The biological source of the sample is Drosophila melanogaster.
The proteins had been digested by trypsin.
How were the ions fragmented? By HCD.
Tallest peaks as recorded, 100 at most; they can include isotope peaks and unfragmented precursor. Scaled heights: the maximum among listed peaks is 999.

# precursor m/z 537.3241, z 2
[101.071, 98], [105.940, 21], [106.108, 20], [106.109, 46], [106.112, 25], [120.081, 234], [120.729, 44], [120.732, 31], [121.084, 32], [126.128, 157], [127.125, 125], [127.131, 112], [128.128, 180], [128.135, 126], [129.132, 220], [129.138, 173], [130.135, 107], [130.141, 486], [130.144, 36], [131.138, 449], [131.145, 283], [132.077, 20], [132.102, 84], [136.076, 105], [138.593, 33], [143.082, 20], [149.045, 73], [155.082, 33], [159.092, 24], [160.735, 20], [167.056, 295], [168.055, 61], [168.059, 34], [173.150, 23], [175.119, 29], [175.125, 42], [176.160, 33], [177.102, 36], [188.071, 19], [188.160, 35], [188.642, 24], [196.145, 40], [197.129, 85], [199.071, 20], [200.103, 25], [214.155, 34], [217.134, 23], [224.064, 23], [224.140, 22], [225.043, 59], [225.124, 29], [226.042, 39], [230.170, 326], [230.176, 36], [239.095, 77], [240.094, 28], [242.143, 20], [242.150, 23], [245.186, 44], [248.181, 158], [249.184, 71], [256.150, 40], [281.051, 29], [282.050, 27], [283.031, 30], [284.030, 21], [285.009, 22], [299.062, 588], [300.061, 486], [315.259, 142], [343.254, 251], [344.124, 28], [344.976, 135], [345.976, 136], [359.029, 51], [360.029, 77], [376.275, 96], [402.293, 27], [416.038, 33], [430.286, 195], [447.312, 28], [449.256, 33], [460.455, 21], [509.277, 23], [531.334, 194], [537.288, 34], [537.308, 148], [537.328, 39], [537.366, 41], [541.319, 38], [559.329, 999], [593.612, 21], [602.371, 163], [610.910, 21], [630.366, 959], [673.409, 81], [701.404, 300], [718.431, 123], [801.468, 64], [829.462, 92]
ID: [TMT6plex]-LSEAAQLL
Certainty: 99%
Calculated monoisotopic mass: 1072.6331 Da
Precursor mass error: +0.5 ppm
Intensity explained: 59%
Cleavages seen: 7 of 7
Specificity: one end was not made by the enzyme
Stretches of unproven order: none
Fragment annotation:
y1	132.102
y2	245.186
b1	343.254
b2	430.286
b3	559.329
b4	630.366
b5	701.404
b6	829.462
b3-H2O	541.319
a1	315.259
a2	402.293
a3	531.334
a4	602.371
a5	673.409
a6	801.468
immonium Q	101.071
cleaved tag	230.170
reporter	126.128
reporter	127.125
reporter	127.131
reporter	128.128
reporter	128.135
reporter	129.132
reporter	129.138
reporter	130.135
reporter	130.141
reporter	130.144
reporter	131.138
reporter	131.145